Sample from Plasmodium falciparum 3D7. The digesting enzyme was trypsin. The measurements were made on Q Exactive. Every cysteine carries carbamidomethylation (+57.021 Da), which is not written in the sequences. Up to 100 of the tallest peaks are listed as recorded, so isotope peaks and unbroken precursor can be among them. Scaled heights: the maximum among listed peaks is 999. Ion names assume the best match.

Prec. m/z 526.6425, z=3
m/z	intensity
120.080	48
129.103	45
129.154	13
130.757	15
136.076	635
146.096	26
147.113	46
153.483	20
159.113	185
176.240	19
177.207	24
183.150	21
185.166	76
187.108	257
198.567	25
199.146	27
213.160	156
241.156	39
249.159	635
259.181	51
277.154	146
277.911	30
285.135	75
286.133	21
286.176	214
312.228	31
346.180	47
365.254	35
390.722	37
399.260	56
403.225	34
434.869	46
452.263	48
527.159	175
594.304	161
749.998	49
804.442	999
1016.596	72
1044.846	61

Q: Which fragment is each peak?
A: 804.442 y6, 136.076 Imm-Y, 249.159 a2, 187.108 int. SV, 286.176 int. SVV, 159.113 int. SV-CO, 594.304 y4, 213.160 int. VL, 277.154 b2, 185.166 int. VL-CO, 285.135 int. HF, 1016.596 y8, 399.260 int. LSVV, 452.263 y7^2, 120.080 Imm-F, 346.180 b3-H2O, 147.113 y1, 129.103 y1-H2O, 312.228 int. VVL, 199.146 int. VV

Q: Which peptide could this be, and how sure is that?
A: YLSVVLVPIHFYK [99%]

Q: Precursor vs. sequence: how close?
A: The computed m/z is 526.6412; the error is therefore +2.5 ppm.

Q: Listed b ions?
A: b2.